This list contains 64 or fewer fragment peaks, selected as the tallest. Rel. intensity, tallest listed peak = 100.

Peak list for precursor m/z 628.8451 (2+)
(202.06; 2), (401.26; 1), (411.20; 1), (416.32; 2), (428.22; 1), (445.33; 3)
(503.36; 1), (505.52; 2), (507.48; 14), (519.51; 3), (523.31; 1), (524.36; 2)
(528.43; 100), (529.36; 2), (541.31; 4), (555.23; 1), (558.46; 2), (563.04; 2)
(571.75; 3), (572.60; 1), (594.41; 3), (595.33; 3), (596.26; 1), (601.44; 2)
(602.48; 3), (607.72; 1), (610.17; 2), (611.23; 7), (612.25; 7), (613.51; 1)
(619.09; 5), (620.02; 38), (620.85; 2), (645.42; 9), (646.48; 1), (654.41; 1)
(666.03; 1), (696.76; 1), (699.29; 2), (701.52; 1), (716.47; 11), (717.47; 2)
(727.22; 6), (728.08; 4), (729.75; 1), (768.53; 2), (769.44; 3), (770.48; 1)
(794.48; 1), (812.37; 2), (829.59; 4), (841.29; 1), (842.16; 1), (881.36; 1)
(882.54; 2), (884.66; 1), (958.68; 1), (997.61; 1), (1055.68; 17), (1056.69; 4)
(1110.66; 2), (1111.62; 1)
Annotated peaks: 445.33 [y4+], 519.51 [y10-H2O++], 528.43 [y10++], 541.31 [b5+], 558.46 [y5+], 563.04 [y11-H2O++], 594.41 [b6-H2O+], 620.02 [p-H2O++], 645.42 [y6+], 646.48 [y6+ isotope], 699.29 [b7+], 716.47 [y7+], 717.47 [y7+ isotope], 829.59 [y8+], 1055.68 [y10+], 1056.69 [y10+ isotope], 1110.66 [b11+], 1111.62 [b11+ isotope]
Proposed sequence: NSPELASINAIK 99%
PTMs: none | Precursor mass error: -1.2 ppm | Intensity explained: 67% | Bond coverage: 7 of 11 | Measured neutral mass: 1255.676 Da | Stretches of unproven order: N1-S2, P3-E4, N9-I11

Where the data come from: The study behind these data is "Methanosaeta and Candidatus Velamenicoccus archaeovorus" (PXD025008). Conditions of this sample: run type: fraction series; organism: Methanosaeta and Candidatus Velamenicoccus archaeovorus (enrichment culture); material: cells; medium: methanogenic medium with limonene as carbon source; fraction: gel slice 10. Proteins were cut into peptides with trypsin. Precursors were fragmented using CID; instrument: LTQ Orbitrap Velos. Expect fragment mass errors of up to 0.5 m/z.